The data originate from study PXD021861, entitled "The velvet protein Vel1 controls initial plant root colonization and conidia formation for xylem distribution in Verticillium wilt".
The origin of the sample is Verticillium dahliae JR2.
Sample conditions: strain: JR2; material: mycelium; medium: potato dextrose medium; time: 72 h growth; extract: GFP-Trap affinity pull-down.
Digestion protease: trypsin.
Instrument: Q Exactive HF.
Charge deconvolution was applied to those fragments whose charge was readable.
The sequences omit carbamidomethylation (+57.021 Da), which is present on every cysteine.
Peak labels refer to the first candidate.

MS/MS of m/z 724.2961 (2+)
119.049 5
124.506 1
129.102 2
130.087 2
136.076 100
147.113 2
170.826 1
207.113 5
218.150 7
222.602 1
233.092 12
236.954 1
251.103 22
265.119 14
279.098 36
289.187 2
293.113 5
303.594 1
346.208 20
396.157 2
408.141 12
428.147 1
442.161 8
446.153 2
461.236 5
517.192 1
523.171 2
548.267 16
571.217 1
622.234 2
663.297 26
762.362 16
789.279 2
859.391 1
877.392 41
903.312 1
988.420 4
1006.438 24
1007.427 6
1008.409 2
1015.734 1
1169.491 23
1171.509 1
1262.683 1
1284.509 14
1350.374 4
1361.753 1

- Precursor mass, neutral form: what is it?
  1446.578 Da, i.e. (m/z − 1.00728) × 2.

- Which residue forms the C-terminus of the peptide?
  Lysine, written K.

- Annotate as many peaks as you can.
  y1-H2O 129.10, y1-NH3 130.09, imm Y 136.08, y1 147.11, y2 218.15, a2 251.10, int. YE-CO 265.12, b2 279.10, y3 289.19, int. YE 293.11, y4 346.21, int. DYE 408.14, b3 442.16, y5 461.24, int. DYED 523.17, y6 548.27, y7 663.30, y8 762.36, y9 877.39, y10-H2O 988.42, y10 1006.44, y11 1169.49, y12 1284.51

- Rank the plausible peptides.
  * YDYEDVDSDGAAK (confidence 99%)